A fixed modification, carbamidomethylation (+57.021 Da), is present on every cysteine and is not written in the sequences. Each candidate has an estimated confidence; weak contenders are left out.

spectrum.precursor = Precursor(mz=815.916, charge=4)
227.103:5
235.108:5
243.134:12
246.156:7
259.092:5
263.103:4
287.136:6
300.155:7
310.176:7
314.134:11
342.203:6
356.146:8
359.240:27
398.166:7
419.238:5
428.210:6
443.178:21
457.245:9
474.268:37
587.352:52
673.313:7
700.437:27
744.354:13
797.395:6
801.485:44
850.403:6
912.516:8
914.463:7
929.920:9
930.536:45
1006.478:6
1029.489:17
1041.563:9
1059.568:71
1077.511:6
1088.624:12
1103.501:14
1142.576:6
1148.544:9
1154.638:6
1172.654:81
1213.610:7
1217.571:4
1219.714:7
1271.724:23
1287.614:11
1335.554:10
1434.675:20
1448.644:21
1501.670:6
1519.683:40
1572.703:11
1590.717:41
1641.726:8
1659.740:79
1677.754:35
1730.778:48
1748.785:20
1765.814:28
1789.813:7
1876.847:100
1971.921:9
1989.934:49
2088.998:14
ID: SPEEPWSQAHADLAASAQLVLEETLLDLAR (confident)
Modifications: none | Matched intensity: 78% | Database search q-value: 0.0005 | Protein: Decarbamoylnovobiocin carbamoyltransferase (novN, A0ABY3YVV6) | Organism: Streptomyces rimosus | Precursor neutral mass: 3259.635 Da | Order not fixed by the main ion series: S1-E3, P5-D12, A29-R30
Fragment annotation: 227.103 -> PE internal | 243.134 -> LE internal | 246.156 -> y(2) | 259.092 -> EE internal | 287.136 -> SQA internal | 300.155 -> ADL internal | 314.134 -> b(3) | 342.203 -> VLE internal | 356.146 -> PEE internal | 359.240 -> y(3) | 443.178 -> b(4) | 457.245 -> y(4)-NH3 | 474.268 -> y(4) | 587.352 -> y(5) | 700.437 -> y(6) | 801.485 -> y(7) | 912.516 -> y(8)-H2O | 929.920 -> b(18)-H2O²⁺ | 1041.563 -> y(9)-H2O | 1059.568 -> y(9) | 1154.638 -> y(10)-H2O | 1172.654 -> y(10) | 1271.724 -> y(11) | 1335.554 -> b(12) | 1448.644 -> b(13) | 1501.670 -> b(14)-H2O | 1519.683 -> b(14) | 1572.703 -> b(15)-H2O | 1590.717 -> b(15) | 1659.740 -> b(16)-H2O | 1677.754 -> b(16) | 1730.778 -> b(17)-H2O | 1748.785 -> b(17) | 1876.847 -> b(18) | 1971.921 -> b(19)-H2O | 1989.934 -> b(19) | 2088.998 -> b(20)

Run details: Species of origin: Streptomyces rimosus subsp. rimosus. Proteins were digested with trypsin. The experiment used Q Exactive HF as its mass spectrometer. Note that fragments of known charge are reported as if singly charged.